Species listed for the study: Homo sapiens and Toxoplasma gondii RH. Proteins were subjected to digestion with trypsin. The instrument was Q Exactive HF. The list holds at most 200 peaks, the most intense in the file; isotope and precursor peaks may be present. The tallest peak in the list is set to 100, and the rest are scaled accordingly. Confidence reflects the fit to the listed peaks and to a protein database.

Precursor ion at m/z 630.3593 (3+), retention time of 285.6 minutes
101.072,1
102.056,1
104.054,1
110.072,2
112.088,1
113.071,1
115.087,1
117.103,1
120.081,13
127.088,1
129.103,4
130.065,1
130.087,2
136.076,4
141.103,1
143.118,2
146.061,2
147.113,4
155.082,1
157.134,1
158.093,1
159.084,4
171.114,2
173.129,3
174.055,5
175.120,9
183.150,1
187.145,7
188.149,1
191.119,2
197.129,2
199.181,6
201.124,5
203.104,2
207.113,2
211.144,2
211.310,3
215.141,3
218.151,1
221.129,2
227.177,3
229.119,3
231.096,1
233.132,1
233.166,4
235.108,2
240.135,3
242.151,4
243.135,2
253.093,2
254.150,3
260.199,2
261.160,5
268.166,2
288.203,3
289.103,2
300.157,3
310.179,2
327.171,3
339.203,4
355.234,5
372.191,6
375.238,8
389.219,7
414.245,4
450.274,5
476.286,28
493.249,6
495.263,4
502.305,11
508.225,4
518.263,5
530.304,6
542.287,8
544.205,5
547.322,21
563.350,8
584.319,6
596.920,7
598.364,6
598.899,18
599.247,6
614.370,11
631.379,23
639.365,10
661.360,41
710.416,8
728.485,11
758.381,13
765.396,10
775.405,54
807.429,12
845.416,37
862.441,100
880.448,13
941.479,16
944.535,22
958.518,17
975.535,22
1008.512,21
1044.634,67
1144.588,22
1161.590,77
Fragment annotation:
- 101.072: immonium Q
- 102.056: immonium E
- 112.088: immonium R-NH3
- 120.081: immonium F
- 143.118: LG-CO internal
- 158.093: y1-NH3
- 171.114: LG internal
- 173.129: LS-CO internal
- 175.120: y1
- 199.181: a2
- 201.124: LS internal
- 215.141: EL-CO internal
- 227.177: b2
- 233.166: FL-CO internal
- 242.151: LQ internal
- 243.135: EL internal
- 261.160: FL internal
- 288.203: y2
- 300.157: LGE internal
- 355.234: b3
- 375.238: y3
- 389.219: LQF internal
- 476.286: y4
- 502.305: b4
- 530.304: y5-NH3
- 547.322: y5
- 598.364: b5-NH3
- 661.360: y6
- 728.485: b6
- 758.381: y7-NH3
- 775.405: y7
- 845.416: y8-NH3
- 862.441: y8
- 975.535: y9
- 1161.590: y11
Proposed sequence: ILQFLLGELSNNATSLR
Chance of being right: 0.99
Elemental formula: C84H141N23O26 | Calculated monoisotopic mass: 1888.0418 Da | Share of listed intensity explained: 54% | Cleavages seen: 13 of 16 | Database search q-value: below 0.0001 | Measured neutral mass: 1888.056 Da